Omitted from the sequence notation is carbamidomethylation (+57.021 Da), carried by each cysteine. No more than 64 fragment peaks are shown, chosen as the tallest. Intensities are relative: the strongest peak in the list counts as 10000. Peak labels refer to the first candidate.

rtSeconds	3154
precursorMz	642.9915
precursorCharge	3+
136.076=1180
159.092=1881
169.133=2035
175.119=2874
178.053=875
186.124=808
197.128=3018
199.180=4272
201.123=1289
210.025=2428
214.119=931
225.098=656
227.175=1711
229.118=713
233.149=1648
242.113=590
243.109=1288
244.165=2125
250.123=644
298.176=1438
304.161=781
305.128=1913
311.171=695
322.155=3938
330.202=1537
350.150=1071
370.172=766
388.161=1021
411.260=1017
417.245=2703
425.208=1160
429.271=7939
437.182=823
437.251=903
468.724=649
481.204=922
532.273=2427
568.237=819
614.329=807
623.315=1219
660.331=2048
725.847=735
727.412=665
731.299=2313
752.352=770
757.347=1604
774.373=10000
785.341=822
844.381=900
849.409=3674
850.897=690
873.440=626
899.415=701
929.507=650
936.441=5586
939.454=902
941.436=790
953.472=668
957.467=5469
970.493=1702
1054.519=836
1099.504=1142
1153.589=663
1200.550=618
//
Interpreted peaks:
y(1): 175.12
y(2): 304.16
y(3): 417.25
y(4): 532.27
y(5): 660.33
y(6): 774.37
y(7): 873.44
y(8): 970.49
y(10): 1200.55
y(12)^2: 725.85
y(14)^2: 850.90
b(2): 227.18
b(5): 614.33
b(6): 727.41
b(8): 957.47
b(9): 1054.52
b(10): 1153.59
y(5)-NH3^2: 322.16
y(6)-NH3: 757.35
y(8)-NH3: 953.47
b(8)-H2O: 939.45
a(2): 199.18
PV-CO internal: 169.13
VN-CO internal: 186.12
PV internal: 197.13
LD-CO internal: 201.12
VN internal: 214.12
SH internal: 225.10
LD internal: 229.12
NQ internal: 243.11
PVN internal: 311.17
YSH internal: 388.16
HLDD internal: 481.20
Imm-Y: 136.08
First choice: ILYSHLDDPVNQDIER
Confidence in the match: almost certain, 99%
Modifications: none
Elemental formula: C84H131N23O29
Calculated monoisotopic mass: 1925.9483 Da
Mass error: +2.3 ppm
Matched intensity: 56%
Cleavages seen: 12 of 15
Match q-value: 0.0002
Organism: Porites lobata
Precursor neutral mass: 1925.953 Da

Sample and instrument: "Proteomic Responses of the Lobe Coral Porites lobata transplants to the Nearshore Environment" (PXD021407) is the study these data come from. Sample source (organism): Porites lobata. Experimental condition: material: coral fragment; extract: host S9 post-mitochondrial protein fraction, tryptic digest. Protein cleavage by trypsin. Acquisition: HCD on Q Exactive.